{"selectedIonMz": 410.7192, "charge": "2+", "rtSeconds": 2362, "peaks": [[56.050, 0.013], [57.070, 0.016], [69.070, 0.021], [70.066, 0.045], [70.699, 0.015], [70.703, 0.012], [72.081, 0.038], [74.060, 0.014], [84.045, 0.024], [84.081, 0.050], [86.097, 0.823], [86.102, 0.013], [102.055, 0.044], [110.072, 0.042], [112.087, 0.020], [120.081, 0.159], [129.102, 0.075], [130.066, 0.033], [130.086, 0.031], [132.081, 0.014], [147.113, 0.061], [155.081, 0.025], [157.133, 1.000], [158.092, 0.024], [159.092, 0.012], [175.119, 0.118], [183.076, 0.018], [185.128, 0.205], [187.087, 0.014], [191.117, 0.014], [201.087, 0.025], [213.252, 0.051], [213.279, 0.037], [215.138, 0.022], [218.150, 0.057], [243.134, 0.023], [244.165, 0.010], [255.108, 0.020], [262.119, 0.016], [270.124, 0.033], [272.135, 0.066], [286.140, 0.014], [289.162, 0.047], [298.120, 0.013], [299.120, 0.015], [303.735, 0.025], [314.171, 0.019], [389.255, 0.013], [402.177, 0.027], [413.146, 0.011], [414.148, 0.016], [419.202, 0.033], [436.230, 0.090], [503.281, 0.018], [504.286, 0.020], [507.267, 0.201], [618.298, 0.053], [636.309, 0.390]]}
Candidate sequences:
1. AIEAFNR 99%
Modifications: none | Precursor mass error: -0.1 ppm
What each peak is: immonium E-H2O 84.045 | immonium L/I 86.097 | immonium E 102.055 | immonium R-NH3 112.087 | immonium F 120.081 | a2+ 157.133 | y1-NH3+ 158.092 | y1+ 175.119 | internal EA-H2O 183.076 | b2+ 185.128 | internal EA 201.087 | internal IE-CO 215.138 | internal IE 243.134 | internal FN 262.119 | y2-NH3+ 272.135 | y2+ 289.162 | b3+ 314.171 | y3-NH3+ 419.202 | y3+ 436.230 | y4+ 507.267 | y5-H2O+ 618.298 | y5+ 636.309

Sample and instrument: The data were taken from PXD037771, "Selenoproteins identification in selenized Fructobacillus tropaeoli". The biological material was derived from Fructobacillus tropaeoli. The peptides result from digestion with trypsin. Instrument: Q Exactive HF (fragmentation by HCD).